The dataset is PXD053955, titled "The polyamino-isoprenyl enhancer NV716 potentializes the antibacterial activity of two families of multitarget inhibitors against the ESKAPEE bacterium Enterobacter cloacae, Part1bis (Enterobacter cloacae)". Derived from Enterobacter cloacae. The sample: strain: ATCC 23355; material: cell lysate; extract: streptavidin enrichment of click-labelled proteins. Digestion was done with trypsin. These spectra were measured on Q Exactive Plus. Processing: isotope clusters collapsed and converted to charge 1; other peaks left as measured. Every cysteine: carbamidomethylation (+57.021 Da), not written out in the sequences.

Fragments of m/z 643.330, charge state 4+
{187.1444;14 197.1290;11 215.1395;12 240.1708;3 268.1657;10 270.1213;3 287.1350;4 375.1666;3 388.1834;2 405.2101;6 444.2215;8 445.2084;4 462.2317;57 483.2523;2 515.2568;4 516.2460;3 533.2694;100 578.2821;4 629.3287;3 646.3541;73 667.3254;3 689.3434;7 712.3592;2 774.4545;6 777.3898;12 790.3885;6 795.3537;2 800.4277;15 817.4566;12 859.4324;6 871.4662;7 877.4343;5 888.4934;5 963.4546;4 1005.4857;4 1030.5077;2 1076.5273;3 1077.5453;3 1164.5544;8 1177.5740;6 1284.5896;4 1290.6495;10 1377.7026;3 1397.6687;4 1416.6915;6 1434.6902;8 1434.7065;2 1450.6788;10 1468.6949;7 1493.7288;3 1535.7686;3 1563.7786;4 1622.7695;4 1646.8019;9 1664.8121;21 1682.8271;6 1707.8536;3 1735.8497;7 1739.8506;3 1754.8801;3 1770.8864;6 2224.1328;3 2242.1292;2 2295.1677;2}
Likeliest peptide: no peptide assigned